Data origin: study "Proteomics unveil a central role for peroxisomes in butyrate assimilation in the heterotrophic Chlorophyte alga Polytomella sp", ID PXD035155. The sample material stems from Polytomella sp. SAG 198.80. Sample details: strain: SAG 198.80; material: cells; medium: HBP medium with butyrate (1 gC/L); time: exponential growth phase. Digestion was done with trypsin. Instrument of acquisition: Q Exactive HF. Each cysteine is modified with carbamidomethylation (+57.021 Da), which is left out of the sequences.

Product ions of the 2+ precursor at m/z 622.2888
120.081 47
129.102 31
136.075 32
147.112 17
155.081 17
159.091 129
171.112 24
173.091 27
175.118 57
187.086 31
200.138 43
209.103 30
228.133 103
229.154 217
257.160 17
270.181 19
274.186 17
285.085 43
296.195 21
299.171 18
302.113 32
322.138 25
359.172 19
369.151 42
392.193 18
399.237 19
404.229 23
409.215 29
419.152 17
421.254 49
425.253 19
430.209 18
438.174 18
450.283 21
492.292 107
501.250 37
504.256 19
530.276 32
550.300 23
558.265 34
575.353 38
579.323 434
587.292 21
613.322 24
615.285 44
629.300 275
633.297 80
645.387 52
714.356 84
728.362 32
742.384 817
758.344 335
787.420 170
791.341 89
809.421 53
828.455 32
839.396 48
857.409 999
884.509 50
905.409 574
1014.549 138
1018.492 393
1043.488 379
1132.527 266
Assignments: 175.118 = y1, 274.186 = y2, 421.254 = y3, 492.292 = y4, 579.323 = y5, 742.384 = y6, 857.409 = y7, 1043.488 = y8, 257.160 = y2-NH3, 404.229 = y3-NH3, 839.396 = y7-H2O, 369.151 = b3-H2O, 173.091 = a2, 359.172 = a3, 302.113 = int(WD), 322.138 = int(YSA), 120.081 = Imm-F, 136.075 = Imm-Y, 159.091 = Imm-W
Likeliest peptide: EAWDYSAFVR
Confidence in the match: confident, 99%
Modifications: none | Chemical formula: C58H78N14O17 | Theoretical neutral mass: 1242.5669 Da | Explained intensity: 47% | Precursor neutral mass: 1242.563 Da | Residues the ladder does not order: E1-A2